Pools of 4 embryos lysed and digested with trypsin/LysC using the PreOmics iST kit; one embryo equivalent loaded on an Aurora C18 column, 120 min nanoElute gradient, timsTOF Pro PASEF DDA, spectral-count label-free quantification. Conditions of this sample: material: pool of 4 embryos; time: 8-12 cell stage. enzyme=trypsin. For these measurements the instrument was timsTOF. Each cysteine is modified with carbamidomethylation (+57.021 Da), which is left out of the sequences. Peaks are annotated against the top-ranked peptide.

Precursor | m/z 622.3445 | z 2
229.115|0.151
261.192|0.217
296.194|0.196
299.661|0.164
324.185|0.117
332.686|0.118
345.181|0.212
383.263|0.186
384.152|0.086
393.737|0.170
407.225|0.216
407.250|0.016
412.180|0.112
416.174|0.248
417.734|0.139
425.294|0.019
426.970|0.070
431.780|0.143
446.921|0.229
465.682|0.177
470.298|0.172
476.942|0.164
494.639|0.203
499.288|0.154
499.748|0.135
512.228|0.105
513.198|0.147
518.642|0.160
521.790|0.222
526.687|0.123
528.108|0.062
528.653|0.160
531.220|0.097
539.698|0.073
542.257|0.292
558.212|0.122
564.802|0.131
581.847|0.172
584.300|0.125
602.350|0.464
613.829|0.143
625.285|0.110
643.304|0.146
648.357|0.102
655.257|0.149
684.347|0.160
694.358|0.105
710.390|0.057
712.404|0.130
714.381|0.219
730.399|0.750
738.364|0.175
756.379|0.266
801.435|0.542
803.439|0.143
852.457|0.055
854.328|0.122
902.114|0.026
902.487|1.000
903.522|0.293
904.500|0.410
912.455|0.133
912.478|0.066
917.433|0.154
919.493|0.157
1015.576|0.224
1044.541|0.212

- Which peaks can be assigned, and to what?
  y8 at 902.487, y6 at 730.399, y7 at 801.435, y5 at 602.350, int(TAQD) at 416.174, y9 at 1015.576, y4-17 at 470.298, y9-18^2 at 499.288, b2 at 229.115, precursor-17^2 at 613.829, y6-18 at 712.404, b3-18 at 324.185

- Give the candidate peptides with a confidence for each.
    EVITAQDNIIK, probability 99%

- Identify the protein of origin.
  Structural maintenance of chromosomes protein (SMC2, F1MY41), residues 880 to 890.

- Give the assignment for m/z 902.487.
  The peak at m/z 902.487 is y8: the last 8 residues (TAQDNIIK), charge 1+.

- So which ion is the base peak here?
  The peak at m/z 902.487 is the ion y8, which here means the last 8 residues (TAQDNIIK), charge 1+.

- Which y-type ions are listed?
  y5, y6, y7, y8 and y9.